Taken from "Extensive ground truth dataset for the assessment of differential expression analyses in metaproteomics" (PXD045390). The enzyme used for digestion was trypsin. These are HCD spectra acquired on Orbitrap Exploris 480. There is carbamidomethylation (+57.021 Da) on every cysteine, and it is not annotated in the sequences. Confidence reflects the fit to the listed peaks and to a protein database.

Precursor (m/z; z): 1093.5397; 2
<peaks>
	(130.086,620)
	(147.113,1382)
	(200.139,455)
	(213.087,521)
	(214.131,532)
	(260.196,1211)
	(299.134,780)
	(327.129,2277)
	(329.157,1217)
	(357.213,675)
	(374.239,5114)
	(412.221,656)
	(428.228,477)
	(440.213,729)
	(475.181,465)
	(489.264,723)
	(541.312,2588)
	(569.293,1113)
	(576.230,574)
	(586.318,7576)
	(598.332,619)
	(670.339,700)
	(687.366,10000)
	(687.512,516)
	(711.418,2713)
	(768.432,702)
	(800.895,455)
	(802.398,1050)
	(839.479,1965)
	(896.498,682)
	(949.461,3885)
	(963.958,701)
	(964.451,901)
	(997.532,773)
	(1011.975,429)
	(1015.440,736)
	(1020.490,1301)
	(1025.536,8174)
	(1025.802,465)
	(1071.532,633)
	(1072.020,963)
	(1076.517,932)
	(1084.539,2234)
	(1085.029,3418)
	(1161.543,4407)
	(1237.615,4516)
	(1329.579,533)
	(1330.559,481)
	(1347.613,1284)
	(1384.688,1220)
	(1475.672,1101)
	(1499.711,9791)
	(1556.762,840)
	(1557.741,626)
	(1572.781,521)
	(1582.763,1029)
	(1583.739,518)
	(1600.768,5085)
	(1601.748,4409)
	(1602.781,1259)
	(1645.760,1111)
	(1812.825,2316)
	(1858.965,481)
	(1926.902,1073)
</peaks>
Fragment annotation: 147.11 y1+ +K; 260.20 y2+ +I; 374.24 y3+ +N; 489.26 y4+ +D; 586.32 y5+ +P; 687.37 y6+ +T; 802.40 y7+ +D; 949.46 y8+ +F; 1161.54 y10+ +PD; 1347.61 y12+ +GE; 1475.67 y14+ +GA; 1645.76 y16+ +GL; 214.13 b2+ +GR; 329.16 b3+ +D; 428.23 b4+ +V; 541.31 b5+ +I; 598.33 b6+ +G; 711.42 b7+ +L; 768.43 b8+ +G; 839.48 b9+ +A; 896.50 b10+ +G; 1025.54 b11+ +E; 1237.62 b13+ +PD; 1384.69 b14+ +F; 1499.71 b15+ +D; 1600.77 b16+ +T; 800.90 b16++; 1812.83 b18+ +PD; 1926.90 b19+ +N; 963.96 b19++; 1020.49 b20++ +I; 130.09 y1-NH3+; 357.21 y3-NH3+; 569.29 y5-NH3+; 670.34 y6-NH3+; 1329.58 y12-H2O+; 1330.56 y12-NH3+; 1582.76 b16-H2O+; 1583.74 b16-NH3+; 1011.98 b20-NH3++; 1084.54 parent-H2O++; 1085.03 parent-NH3++; 213.09 PD internal; 327.13 PDN internal; 440.21 PDNI internal; 475.18 PDFD internal; 576.23 PDFDT internal; 964.45 b19++ iso1
Interpretation: GRDVIGLGAGEPDFDTPDNIK
Estimated probability: 99%
Elemental formula: C94H148N26O34
Intensity explained: 87%
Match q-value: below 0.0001
Observed mass: 2185.065 Da